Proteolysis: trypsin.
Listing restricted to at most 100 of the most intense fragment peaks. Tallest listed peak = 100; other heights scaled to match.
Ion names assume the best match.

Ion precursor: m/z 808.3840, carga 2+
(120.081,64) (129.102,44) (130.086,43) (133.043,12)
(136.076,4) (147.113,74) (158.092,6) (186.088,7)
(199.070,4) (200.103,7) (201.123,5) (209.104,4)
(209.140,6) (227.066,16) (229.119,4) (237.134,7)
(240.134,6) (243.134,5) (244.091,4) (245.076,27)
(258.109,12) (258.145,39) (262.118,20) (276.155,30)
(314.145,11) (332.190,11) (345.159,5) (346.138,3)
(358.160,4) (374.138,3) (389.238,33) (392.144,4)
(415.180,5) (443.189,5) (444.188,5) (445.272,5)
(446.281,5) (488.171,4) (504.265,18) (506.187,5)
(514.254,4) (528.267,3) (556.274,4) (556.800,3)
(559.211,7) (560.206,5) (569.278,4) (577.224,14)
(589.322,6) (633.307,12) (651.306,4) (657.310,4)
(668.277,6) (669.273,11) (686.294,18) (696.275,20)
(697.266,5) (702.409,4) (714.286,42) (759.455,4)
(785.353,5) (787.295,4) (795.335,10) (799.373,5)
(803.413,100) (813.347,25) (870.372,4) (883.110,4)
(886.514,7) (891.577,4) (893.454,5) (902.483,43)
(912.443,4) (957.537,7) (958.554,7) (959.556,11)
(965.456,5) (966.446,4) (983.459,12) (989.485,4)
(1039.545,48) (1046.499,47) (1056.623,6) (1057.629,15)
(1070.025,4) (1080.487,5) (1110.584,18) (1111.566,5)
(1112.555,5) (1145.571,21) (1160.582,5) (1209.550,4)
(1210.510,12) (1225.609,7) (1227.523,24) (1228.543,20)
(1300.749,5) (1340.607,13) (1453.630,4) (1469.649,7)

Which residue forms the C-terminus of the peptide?
Lysine, K.

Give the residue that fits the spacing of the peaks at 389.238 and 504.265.
Measured gap 115.027 versus residue mass 115.027: a match to aspartate (D).

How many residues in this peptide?
It contains 14 residues.

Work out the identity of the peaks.
147.113 is y1, 276.155 is y2, 389.238 is y3, 504.265 is y4, 633.307 is y5, 803.413 is y7, 902.483 is y8, 1039.545 is y9, 1110.584 is y10, 245.076 is b2, 392.144 is b3, 506.187 is b4, 577.224 is b5, 714.286 is b6, 813.347 is b7, 870.372 is b8, 983.459 is b9, 1227.523 is b11, 1340.607 is b12, 1469.649 is b13, 129.102 is y1-H2O, 130.086 is y1-NH3, 258.145 is y2-H2O, 227.066 is b2-H2O, 374.138 is b3-H2O, 559.211 is b5-H2O, 696.275 is b6-H2O, 795.335 is b7-H2O, 785.353 is a7, 799.373 is precursor-H2O(2+), 158.092 is NA-CO internal, 186.088 is NA internal, 201.123 is DL-CO internal, 209.104 is AH internal, 209.140 is HV-CO internal, 229.119 is DL internal, 237.134 is HV internal, 243.134 is LE internal, 262.118 is FN internal, 358.160 is LED internal, 415.180 is GLED internal, 120.081 is imm. F

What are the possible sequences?
EDFNAHVGLEDLEK 0.99

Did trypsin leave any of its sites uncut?
It has none.

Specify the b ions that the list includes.
b2, b3, b4, b5, b6, b7, b8, b9, b11, b12 and b13.

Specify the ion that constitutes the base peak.
Ion y7 is the peak at m/z 803.413: the last 7 residues (GLEDLEK), charge 1+.

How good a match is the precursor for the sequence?
Against the calculated m/z of 808.3836, the error is +0.5 ppm.